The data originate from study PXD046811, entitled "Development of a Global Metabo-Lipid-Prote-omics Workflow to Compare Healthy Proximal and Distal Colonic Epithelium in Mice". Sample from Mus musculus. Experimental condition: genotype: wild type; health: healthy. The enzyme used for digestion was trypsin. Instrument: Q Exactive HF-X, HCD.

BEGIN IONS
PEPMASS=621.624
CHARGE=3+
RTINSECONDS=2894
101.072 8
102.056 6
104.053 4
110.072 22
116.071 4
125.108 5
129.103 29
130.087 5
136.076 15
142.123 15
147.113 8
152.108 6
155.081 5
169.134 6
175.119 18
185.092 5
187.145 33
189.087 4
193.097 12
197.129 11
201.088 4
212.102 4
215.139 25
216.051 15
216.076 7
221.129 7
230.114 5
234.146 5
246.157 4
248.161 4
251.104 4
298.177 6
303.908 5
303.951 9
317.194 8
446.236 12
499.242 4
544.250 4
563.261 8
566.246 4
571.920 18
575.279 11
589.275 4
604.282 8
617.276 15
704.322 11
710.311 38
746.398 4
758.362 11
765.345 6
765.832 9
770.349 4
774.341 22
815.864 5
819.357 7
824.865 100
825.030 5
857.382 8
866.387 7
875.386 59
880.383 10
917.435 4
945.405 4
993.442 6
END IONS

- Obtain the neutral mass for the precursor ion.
  1861.850 Da, i.e. (m/z − 1.00728) × 3.

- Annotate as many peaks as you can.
  - y1, 175.119
- y2, 246.157
- y3, 317.194
- y4, 446.236
- y5, 575.279
- y6, 704.322
- y7, 819.357
- y10++, 617.276
- y11++, 710.311
- y12++, 774.341
- y13++, 824.865
- y14++, 875.386
- b2, 215.139
- y12-NH3++, 765.832
- y13-H2O++, 815.864
- y14-H2O++, 866.387
- b2-H2O, 197.129
- b3-H2O, 298.177
- a2, 187.145
- int. EA, 201.088
- int. TQ-H2O, 212.102
- int. TQ, 230.114
- imm Q, 101.072
- imm E, 102.056

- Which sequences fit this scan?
  * LTTQWREEDEEEAAR	firm, 99%

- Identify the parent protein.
  Lymphocyte-specific protein 1 (Lsp1, P19973), residues 24 to 38.